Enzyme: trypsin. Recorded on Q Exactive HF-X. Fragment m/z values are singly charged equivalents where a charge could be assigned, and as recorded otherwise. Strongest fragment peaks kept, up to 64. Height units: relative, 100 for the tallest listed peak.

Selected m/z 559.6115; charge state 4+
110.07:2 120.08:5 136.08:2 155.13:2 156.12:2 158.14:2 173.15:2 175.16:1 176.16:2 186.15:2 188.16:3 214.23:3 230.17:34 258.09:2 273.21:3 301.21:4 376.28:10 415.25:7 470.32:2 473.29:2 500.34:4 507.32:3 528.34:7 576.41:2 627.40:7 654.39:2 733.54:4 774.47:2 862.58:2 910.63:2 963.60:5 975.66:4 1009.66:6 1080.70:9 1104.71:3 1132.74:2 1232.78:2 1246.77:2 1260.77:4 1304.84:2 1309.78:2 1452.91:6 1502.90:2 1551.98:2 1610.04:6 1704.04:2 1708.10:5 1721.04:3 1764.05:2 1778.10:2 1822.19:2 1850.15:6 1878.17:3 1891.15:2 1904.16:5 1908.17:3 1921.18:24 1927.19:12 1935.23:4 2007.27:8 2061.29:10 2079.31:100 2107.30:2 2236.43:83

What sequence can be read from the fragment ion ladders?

Taking the precursor at m/z 559.6115 with its charge of 4+, we get a neutral mass of 2234.417 Da.

Beginning at water plus a proton (19.018), read the y ions from the C-terminus:
y1 376.28: +357.26 = K(+229.16)
y2 733.54: +357.26 = K(+229.16)
y3 862.58: +129.04 = E
y4 975.66: +113.08 = L/I
y5 1104.71: +129.05 = E
y? 1708.10: +603.39 = an unread stretch
y? 1935.23: +227.13 = a gap, perhaps A + R, or L/I + N, or Q + V
MH+ minus the last y ion: 300.19 = A with the terminal +229.16

From a start of one proton (1.007), the b ions read from the N-terminal end:
b1 301.21: +300.20 = A with the terminal +229.16
b2 415.25: +114.04 = N
b3 528.34: +113.09 = L/I
b4 627.40: +99.06 = V
b5 774.47: +147.07 = F
b7 1260.77: +486.30 = a gap, perhaps E + K(+229.16)
b9 1502.90: +242.13 = a gap, perhaps E + L/I
(MH+ - H2O) less the final b ion: 714.51 = perhaps K(+229.16) + K(+229.16)

From b 774.47, y 1104.71 and the neutral mass: 357.25 = K(+229.16)

Assigned peptide (tmt)-ANLVFK(tmt)EIEK(tmt)K(tmt), theoretical mass 2234.417 Da. The masses do not tell L from I, so that choice is not read from the ladders.

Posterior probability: 0.99
Peak identities:
m/z 120.08: immonium F
m/z 230.17: tag ion
m/z 273.21: a(1)
m/z 301.21: b(1)
m/z 376.28: y(1)
m/z 415.25: b(2)
m/z 500.34: a(3)
m/z 528.34: b(3)
m/z 627.40: b(4)
m/z 733.54: y(2)
m/z 774.47: b(5)
m/z 862.58: y(3)
m/z 975.66: y(4)
m/z 1104.71: y(5)
m/z 1232.78: a(7)
m/z 1260.77: b(7)
m/z 1502.90: b(9)
m/z 1708.10: y(8)
m/z 1935.23: y(10)